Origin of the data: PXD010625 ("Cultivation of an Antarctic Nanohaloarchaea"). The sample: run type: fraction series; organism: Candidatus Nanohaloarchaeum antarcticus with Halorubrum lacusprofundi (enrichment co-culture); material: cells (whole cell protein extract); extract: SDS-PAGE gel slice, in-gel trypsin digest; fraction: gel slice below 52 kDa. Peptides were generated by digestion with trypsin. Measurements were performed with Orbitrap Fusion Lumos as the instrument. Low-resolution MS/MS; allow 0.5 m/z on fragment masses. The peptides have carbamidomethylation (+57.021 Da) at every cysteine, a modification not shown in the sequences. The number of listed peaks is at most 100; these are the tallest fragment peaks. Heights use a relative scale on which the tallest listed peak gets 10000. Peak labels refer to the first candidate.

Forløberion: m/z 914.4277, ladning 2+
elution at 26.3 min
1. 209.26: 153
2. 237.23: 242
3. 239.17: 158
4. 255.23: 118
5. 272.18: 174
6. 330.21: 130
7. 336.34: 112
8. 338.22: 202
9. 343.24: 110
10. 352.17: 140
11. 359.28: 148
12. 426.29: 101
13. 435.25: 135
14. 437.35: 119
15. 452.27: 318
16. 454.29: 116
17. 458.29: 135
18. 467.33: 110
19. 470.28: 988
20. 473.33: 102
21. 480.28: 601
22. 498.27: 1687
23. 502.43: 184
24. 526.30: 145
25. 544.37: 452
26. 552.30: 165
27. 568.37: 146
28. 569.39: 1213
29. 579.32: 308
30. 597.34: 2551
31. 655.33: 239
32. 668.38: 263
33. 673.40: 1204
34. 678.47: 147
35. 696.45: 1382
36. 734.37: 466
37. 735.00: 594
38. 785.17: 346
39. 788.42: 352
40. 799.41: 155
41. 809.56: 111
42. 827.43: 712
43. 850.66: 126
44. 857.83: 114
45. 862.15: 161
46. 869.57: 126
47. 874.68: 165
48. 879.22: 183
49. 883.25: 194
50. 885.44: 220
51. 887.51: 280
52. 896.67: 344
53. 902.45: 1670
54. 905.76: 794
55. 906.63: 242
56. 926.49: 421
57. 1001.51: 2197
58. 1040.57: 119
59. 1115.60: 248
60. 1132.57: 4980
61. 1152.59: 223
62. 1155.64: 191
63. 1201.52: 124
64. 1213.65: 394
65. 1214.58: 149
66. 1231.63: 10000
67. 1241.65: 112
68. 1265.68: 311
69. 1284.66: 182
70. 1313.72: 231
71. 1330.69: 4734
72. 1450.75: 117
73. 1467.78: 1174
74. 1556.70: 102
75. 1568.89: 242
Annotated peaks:
272.18,y2
359.28,y3
473.33,y4
544.37,y5
673.40,y6
788.42,y7
902.45,y8
1001.51,y9
1132.57,y10
1231.63,y11
1330.69,y12
1467.78,y13
734.37,y13^2
1568.89,y14
785.17,y14^2
498.27,b5
597.34,b6
696.45,b7
827.43,b8
926.49,b9
1040.57,b10
1284.66,b12
1556.70,b15
655.33,y6-18
885.44,y8-17
1115.60,y10-17
1213.65,y11-18
1313.72,y12-17
480.28,b5-18
579.32,b6-18
470.28,a5
569.39,a6
668.38,a7
Peptide call: AGMTHVVMVNDEANSPR
Probability correct: 99%
Close rivals: n/a
Modified residues: none
Chemical formula: C74H122N24O26S2
Precursor error: +0.3 ppm
Intensity explained: 83%
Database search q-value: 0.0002
Residues whose order the peaks leave open: A1-M3, P16-R17